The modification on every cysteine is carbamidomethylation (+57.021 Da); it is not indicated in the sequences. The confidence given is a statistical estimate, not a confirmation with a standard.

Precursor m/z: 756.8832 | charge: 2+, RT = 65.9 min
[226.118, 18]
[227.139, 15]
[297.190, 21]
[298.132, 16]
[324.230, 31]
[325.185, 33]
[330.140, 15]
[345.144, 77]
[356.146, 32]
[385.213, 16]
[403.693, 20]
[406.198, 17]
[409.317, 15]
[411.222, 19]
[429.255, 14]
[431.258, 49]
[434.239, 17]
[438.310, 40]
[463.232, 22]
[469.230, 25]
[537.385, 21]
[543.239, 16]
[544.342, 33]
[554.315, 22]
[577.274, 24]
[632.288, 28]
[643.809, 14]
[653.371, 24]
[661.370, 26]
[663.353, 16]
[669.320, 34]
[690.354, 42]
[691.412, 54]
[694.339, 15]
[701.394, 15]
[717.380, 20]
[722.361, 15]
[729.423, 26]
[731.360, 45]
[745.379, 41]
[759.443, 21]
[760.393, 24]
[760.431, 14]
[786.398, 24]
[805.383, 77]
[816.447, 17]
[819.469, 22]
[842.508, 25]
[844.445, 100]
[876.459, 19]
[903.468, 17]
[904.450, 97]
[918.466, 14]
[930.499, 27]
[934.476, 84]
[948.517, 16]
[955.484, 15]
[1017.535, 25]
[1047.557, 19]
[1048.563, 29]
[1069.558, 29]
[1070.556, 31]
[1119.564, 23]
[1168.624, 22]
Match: LPEELYVPGAVYY
Assignment confidence: more likely than not, 75%
Peaks accounted for:
844.45,b7
345.14,y2
745.38,b6
669.32,y6
1070.56,b10 M+1
1069.56,b10
469.23,b4
1168.62,b11
717.38,a6
816.45,a7

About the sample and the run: organism=Arabidopsis thaliana. Conditions of this sample: extract: IgG bead affinity purification, in-gel tryptic digest. The proteins were cleaved with trypsin. Run on maXis.